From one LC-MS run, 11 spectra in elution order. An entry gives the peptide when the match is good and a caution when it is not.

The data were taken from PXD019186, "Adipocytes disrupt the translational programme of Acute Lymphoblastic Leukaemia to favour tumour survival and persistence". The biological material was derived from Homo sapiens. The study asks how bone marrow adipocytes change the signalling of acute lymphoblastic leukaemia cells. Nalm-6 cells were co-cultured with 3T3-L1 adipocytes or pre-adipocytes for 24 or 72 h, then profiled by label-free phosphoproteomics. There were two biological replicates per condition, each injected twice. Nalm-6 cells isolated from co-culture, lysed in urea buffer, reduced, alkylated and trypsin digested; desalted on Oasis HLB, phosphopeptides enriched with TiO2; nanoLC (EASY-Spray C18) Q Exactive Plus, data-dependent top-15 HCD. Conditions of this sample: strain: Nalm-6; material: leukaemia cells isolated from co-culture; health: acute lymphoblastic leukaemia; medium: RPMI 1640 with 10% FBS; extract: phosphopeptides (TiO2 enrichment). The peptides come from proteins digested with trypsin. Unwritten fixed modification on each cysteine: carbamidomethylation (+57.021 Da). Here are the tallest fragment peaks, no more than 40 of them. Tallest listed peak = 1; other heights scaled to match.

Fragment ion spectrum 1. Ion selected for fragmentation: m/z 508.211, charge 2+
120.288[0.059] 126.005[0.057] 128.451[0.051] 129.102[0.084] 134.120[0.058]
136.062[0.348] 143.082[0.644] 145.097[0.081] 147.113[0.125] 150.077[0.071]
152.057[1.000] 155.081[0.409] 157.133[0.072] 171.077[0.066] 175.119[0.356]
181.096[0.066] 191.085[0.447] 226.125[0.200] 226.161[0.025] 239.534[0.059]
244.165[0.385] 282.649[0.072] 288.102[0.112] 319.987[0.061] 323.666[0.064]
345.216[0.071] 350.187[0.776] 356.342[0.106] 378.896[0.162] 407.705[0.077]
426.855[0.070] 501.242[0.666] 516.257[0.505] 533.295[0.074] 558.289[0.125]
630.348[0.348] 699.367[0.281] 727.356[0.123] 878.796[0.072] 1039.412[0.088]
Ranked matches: {"SMS(+79.97)PTSTPK": "98%"}
Order not fixed by the main ion series: S1-S3, T5-S6
Fragment annotation:
147.11 → y1
244.17 → y2
345.22 → y3
533.30 → y5
630.35 → y6
129.10 → y1-H2O
699.37 → y7-H3PO4
350.19 → y7-H3PO4^2
288.10 → b3-H3PO4
191.09 → a2

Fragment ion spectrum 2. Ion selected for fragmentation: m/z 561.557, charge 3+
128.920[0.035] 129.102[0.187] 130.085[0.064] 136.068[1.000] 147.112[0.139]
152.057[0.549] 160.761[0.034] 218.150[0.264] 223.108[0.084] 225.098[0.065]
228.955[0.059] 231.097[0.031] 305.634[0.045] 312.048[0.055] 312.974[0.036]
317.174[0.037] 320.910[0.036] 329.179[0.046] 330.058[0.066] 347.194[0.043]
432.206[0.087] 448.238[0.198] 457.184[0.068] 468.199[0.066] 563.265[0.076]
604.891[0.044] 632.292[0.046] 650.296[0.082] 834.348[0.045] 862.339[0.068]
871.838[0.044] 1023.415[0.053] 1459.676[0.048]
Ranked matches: {"YSHSYLS(+79.97)DSDTEAK": "70%", "YSHS(+79.97)YLSDSDTEAK": "15%", "YS(+79.97)HSYLSDSDTEAK": "10%"}
The site of the modification is ambiguous.
Fragment annotation for the leading candidate:
147.11 → y1
218.15 → y2
347.19 → y3
448.24 → y4
563.27 → y5
650.30 → y6
129.10 → y1-H2O
130.09 → y1-NH3
329.18 → y3-H2O
632.29 → y6-H2O
834.35 → y8-H3PO4
457.18 → b4-H2O
468.20 → b8-H3PO4^2
223.11 → a2

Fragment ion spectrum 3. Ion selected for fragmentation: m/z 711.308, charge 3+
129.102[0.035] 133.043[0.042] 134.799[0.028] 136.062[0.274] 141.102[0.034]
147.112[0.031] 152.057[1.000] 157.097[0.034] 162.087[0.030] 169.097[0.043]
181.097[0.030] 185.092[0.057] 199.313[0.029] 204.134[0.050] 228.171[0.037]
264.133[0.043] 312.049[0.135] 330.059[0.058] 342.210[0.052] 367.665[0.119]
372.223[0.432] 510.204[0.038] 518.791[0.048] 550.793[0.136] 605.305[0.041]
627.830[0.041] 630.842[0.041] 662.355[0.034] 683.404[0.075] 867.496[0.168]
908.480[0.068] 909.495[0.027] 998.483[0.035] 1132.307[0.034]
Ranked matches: {"KVSSSS(+79.97)PQS(+79.97)GCPSPTIPAGK": "20%", "KVS(+79.97)SSS(+79.97)PQSGCPSPTIPAGK": "15%", "KVSSS(+79.97)S(+79.97)PQSGCPSPTIPAGK": "15%", "KVSS(+79.97)SS(+79.97)PQSGCPSPTIPAGK": "15%"}
The site of the modification is ambiguous.
Fragment annotation for the leading candidate:
147.11 → y1
204.13 → y2
372.22 → y4
683.40 → y7
342.21 → y7^2
867.50 → y9
228.17 → b2
129.10 → y1-H2O
133.04 → imm(C(cam))

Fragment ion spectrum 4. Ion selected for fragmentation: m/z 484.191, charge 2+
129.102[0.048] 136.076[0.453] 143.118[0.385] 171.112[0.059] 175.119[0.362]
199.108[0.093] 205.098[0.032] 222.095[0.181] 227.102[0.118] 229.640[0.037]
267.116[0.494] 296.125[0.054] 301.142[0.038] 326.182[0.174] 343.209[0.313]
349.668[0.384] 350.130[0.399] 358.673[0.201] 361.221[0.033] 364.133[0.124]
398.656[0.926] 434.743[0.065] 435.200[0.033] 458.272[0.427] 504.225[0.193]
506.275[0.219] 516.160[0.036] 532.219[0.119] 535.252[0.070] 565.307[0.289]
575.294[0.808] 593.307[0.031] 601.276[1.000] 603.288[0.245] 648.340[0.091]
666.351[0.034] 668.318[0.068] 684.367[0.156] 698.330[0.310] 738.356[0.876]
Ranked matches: {"MYS(+79.97)YPAR": "99%"}
Order not fixed by the main ion series: M1-S3, P5-A6
Fragment annotation:
175.12 → y1
343.21 → y3
506.28 → y4
326.18 → y3-NH3
575.29 → y5-H3PO4
738.36 → y6-H3PO4
364.13 → b3-H3PO4
267.12 → a2
435.20 → precursor-H3PO4^2
136.08 → imm(Y)

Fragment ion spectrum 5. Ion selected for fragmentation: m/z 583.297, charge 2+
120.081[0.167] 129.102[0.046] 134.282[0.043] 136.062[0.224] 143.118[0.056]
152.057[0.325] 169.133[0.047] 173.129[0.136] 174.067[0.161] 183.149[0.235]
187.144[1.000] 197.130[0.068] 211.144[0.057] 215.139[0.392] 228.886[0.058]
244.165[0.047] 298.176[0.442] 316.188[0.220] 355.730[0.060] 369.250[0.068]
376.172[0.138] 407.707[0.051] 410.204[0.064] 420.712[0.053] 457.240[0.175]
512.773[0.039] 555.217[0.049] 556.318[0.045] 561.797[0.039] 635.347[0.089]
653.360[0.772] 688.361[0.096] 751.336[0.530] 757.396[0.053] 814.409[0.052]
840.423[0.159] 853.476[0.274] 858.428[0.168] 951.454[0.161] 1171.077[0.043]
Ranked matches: {"TITVPVSGS(+79.97)PK": "75%", "TITVPVS(+79.97)GSPK": "20%"}
The site of the modification is ambiguous.
Fragment annotation for the leading candidate:
244.17 → y2
555.22 → y5
751.34 → y7
376.17 → y7^2
951.45 → y9
215.14 → b2
316.19 → b3
129.10 → y1-H2O
457.24 → y5-H3PO4
653.36 → y7-H3PO4
853.48 → y9-H3PO4
197.13 → b2-H2O
298.18 → b3-H2O
187.14 → a2

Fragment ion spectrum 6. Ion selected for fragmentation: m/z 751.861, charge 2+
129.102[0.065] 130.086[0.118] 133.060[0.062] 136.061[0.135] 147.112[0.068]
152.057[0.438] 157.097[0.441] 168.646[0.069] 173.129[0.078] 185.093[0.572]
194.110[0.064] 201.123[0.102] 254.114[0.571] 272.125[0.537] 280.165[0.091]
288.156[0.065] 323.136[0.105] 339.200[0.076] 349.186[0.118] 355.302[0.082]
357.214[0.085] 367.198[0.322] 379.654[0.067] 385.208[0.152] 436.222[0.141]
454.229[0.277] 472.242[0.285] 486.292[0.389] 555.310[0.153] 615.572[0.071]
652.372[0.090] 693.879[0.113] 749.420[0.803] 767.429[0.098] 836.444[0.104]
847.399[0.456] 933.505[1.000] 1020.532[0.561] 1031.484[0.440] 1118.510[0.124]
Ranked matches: {"SPSLSPSPPS(+79.97)PLEK": "99%"}
Order not fixed by the main ion series: S1-P2, P6-S7, P8-S10, P11-E13
Fragment annotation:
147.11 → y1
486.29 → y4
847.40 → y7
1031.48 → y9
1118.51 → y10
185.09 → b2
272.13 → b3
385.21 → b4
472.24 → b5
129.10 → y1-H2O
130.09 → y1-NH3
555.31 → y5-H3PO4
652.37 → y6-H3PO4
749.42 → y7-H3PO4
836.44 → y8-H3PO4
933.51 → y9-H3PO4
1020.53 → y10-H3PO4
254.11 → b3-H2O
367.20 → b4-H2O
454.23 → b5-H2O
157.10 → a2
357.21 → a4
173.13 → internal SL-CO
201.12 → internal SL
288.16 → internal SLS

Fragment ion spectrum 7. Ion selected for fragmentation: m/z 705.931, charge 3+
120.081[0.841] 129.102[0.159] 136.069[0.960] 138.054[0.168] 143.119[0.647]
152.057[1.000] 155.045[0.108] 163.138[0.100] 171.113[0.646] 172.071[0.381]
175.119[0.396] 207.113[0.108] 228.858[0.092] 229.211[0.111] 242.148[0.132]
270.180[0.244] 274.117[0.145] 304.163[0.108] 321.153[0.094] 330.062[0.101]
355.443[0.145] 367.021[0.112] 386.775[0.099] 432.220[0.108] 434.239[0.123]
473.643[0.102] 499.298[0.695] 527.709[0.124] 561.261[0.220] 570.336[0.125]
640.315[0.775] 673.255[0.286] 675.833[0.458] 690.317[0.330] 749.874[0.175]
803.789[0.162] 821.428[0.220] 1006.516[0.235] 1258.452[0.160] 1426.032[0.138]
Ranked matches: {"GLVAAYSGES(+79.97)DS(+79.97)EEEQER": "40%", "GLVAAYS(+79.97)GESDS(+79.97)EEEQER": "30%", "GLVAAYS(+79.97)GES(+79.97)DSEEEQER": "15%"}
The site of the modification is ambiguous.
Fragment annotation for the leading candidate:
175.12 → y1
304.16 → y2
432.22 → y3
561.26 → y4
171.11 → b2
270.18 → b3
803.79 → y13-H3PO4^2
143.12 → a2
242.15 → internal VAA

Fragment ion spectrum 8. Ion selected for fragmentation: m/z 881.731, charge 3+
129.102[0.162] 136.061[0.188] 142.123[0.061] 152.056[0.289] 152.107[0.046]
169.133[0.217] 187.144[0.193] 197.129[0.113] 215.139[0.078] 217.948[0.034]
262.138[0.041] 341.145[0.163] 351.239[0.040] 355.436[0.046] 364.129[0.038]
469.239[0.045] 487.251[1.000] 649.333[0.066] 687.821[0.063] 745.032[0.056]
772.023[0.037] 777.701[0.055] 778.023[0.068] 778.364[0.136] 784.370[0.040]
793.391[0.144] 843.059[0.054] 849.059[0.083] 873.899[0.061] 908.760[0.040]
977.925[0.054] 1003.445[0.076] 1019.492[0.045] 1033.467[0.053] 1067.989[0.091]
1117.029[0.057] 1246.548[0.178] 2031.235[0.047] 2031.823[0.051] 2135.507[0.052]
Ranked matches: {"LTPVS(+79.97)LSNS(+79.97)PIKGADCQEVPQDK": "65%", "LTPVS(+79.97)LS(+79.97)NSPIKGADCQEVPQDK": "10%", "LTPVSLS(+79.97)NS(+79.97)PIKGADCQEVPQDK": "10%"}
The site of the modification is ambiguous.
Fragment annotation for the leading candidate:
262.14 → y2
487.25 → y4
1003.45 → y8
1246.55 → y11
687.82 → y12^2
1033.47 → y18^2
215.14 → b2
778.36 → b7
129.10 → y1-H2O
469.24 → y4-H2O
784.37 → y14-NH3^2
1067.99 → y19-H3PO4^2
197.13 → b2-H2O
187.14 → a2
849.06 → precursor-H3PO4^3
341.15 → internal PQD
364.13 → internal PVS(+79.97)

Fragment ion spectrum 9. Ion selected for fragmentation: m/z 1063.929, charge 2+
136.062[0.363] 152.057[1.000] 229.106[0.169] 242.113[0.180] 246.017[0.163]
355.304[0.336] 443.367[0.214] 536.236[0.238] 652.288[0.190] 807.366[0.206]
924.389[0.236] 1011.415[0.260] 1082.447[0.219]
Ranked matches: {"S(+79.97)ATLSSTESTASEMQEEMK": "20%", "SATLSS(+79.97)TESTASEMQEEMK": "15%", "SAT(+79.97)LSSTESTASEMQEEMK": "15%", "SATLS(+79.97)STESTASEMQEEMK": "15%"}
The site of the modification is ambiguous.
Fragment annotation for the leading candidate:
536.24 → y4
924.39 → y7
1011.42 → y8
1082.45 → y9
242.11 → b3-H3PO4

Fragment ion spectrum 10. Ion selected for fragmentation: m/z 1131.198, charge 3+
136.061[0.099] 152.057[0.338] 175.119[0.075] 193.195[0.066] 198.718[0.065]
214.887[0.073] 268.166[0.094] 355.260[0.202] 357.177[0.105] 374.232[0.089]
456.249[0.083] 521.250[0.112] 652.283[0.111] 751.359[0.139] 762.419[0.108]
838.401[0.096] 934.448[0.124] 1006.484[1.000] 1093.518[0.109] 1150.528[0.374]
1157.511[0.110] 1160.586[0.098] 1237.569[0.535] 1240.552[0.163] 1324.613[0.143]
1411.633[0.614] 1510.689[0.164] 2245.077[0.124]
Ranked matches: {"KLSTTGS(+79.97)SDSITPVAPTSAVSSSGSPASVMTNMR": "20%", "KLSTTGSS(+79.97)DSITPVAPTSAVSSSGSPASVMTNMR": "20%", "KLS(+79.97)TTGSSDSITPVAPTSAVSSSGSPASVMTNMR": "20%", "KLST(+79.97)TGSSDSITPVAPTSAVSSSGSPASVMTNMR": "10%"}
The site of the modification is ambiguous.
Fragment annotation for the leading candidate:
175.12 → y1
521.25 → y4
751.36 → y6
838.40 → y7
1006.48 → y9
1093.52 → y10
1150.53 → y11
1237.57 → y12
1324.61 → y13
1411.63 → y14
1510.69 → y15
1157.51 → b11
1160.59 → b12-H3PO4
1240.55 → b12-H2O
268.17 → internal PVA
357.18 → internal APTS
456.25 → internal PTSAV

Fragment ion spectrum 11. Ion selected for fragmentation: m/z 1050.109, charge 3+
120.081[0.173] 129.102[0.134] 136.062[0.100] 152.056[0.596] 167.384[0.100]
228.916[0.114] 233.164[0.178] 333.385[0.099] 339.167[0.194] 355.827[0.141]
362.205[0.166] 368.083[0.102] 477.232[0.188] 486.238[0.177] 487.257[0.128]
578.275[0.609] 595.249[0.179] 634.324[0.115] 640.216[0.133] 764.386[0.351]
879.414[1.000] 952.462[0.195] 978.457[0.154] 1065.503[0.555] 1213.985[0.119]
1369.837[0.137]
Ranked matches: {"LFSGTQIS(+79.97)TIAESEDS(+79.97)QESVDSVTDSQK": "20%", "LFSGTQISTIAES(+79.97)EDS(+79.97)QESVDSVTDSQK": "15%", "LFSGTQIS(+79.97)TIAES(+79.97)EDSQESVDSVTDSQK": "15%", "LFSGTQIST(+79.97)IAESEDS(+79.97)QESVDSVTDSQK": "10%"}
The site of the modification is ambiguous.
Fragment annotation for the leading candidate:
362.21 → y3
477.23 → y4
578.28 → y5
764.39 → y7
879.41 → y8
978.46 → y9
1065.50 → y10
634.32 → b6
129.10 → y1-H2O
233.16 → a2
120.08 → imm(F)